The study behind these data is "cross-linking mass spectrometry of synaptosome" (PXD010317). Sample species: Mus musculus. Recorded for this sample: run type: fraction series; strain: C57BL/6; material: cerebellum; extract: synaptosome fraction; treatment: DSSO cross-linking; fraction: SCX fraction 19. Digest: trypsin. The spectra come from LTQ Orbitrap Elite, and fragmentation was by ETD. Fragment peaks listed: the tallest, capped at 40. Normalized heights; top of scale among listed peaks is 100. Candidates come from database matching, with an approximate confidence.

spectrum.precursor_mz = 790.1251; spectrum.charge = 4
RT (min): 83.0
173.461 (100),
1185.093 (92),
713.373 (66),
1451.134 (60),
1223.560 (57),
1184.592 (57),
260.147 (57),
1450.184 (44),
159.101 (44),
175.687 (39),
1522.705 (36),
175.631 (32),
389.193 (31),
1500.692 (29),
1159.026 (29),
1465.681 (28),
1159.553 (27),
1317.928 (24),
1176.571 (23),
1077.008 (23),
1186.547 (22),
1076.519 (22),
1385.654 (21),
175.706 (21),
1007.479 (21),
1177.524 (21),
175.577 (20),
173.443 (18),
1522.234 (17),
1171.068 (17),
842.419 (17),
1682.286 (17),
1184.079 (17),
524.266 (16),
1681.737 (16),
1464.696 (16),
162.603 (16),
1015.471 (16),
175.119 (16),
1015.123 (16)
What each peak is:
mz,ion
175.119,y1
159.101,z1
260.147,z2
389.193,z3
713.373,z6
842.419,z7
1076.519,z18++
1007.479,c10
1159.026,c21++
1223.560,c22++
1385.654,c25++
1450.184,c26++
1500.692,c27++
Likeliest peptide: VDNSSLTGESEPQTRSPEFTHENPLETR (about even)
Measured neutral mass: 3156.471 Da